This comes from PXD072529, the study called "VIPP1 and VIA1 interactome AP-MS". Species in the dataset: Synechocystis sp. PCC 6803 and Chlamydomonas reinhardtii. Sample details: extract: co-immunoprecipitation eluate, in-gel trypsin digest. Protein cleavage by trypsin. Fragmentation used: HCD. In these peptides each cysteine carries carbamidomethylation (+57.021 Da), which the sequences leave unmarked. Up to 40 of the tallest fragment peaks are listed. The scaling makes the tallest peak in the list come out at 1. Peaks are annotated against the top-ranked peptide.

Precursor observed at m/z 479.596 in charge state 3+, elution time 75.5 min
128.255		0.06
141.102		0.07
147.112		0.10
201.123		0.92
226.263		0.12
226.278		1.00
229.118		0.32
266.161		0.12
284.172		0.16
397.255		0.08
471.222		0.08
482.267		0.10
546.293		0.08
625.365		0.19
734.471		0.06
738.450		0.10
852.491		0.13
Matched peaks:
y_1: 147.112
y_2: 284.172
y_3: 397.255
y_5: 625.365
y_6: 738.450
y_7: 852.491
b_2: 229.118
y_2-H2O: 266.161
y_8-NH3(2+): 482.267
y_9-H2O(2+): 546.293
a_2: 201.123
int. VEQN: 471.222
Potential peptides:
1. DLVEQNIDILHK (prob. 0.99)
Chemical formula: C63H105N17O21; Calculated monoisotopic mass: 1435.7671 Da; Cleavages seen: 7 of 11; Taxon: Chlamydomonas reinhardtii; Observed mass: 1435.766 Da; Order not fixed by the main ion series: D1-L2, V3-Q5, D8-I9